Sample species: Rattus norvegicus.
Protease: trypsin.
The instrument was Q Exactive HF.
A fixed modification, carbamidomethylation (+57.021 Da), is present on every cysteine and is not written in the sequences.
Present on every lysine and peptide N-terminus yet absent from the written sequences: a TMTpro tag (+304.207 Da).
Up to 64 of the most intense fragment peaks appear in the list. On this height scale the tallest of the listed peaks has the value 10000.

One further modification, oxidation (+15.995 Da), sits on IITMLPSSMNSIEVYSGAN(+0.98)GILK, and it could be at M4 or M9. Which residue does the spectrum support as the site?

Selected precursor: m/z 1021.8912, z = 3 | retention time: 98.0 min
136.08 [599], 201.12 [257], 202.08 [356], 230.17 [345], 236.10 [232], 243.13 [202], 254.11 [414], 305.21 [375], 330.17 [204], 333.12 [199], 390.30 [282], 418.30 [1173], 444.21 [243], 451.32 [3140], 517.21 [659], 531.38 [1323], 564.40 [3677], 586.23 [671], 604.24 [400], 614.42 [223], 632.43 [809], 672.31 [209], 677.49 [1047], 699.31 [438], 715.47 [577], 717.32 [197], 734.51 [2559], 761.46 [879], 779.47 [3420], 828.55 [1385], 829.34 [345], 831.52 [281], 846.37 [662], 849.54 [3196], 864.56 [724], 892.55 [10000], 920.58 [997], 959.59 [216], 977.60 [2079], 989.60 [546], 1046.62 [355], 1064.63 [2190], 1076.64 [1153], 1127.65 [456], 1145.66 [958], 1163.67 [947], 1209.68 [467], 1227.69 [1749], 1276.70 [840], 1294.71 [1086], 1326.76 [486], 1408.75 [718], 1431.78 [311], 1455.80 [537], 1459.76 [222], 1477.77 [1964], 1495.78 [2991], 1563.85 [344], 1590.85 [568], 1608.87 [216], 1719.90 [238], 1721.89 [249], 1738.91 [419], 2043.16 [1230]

With the modification at M4, the peptide reads IITM(+15.99)LPSSMNSIEVYSGAN(+0.98)GILK. Looking at b4 at 779.47, b5 at 892.55 and b7 at 1076.64, the match is with M4, not with M9.

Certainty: 0.99
Annotated peaks:
* 451.32 = y1
* 564.40 = y2
* 677.49 = y3
* 734.51 = y4
* 849.54 = y5
* 920.58 = y6
* 977.60 = y7
* 1064.63 = y8
* 1227.69 = y9
* 1326.76 = y10
* 1455.80 = y11
* 418.30 = b1
* 531.38 = b2
* 632.43 = b3
* 779.47 = b4
* 892.55 = b5
* 989.60 = b6
* 1076.64 = b7
* 1163.67 = b8
* 1294.71 = b9
* 1408.75 = b10
* 1495.78 = b11
* 1608.87 = b12
* 1046.62 = y8-H2O
* 1209.68 = y9-H2O
* 614.42 = b3-H2O
* 715.47 = b4-CH4SO
* 761.46 = b4-H2O
* 828.55 = b5-CH4SO
* 1145.66 = b8-H2O
* 1276.70 = b9-H2O
* 1431.78 = b11-CH4SO
* 1477.77 = b11-H2O
* 1590.85 = b12-H2O
* 1719.90 = b13-H2O
* 390.30 = a1
* 864.56 = a5
* 201.12 = internal SI
* 202.08 = internal NS
* 243.13 = internal IE
* 330.17 = internal SIE
* 333.12 = internal SMN
* 444.21 = internal NSIE
* 517.21 = internal PSSMN
* 604.24 = internal PSSMNS
* 136.08 = imm(Y)
* 305.21 = tag ion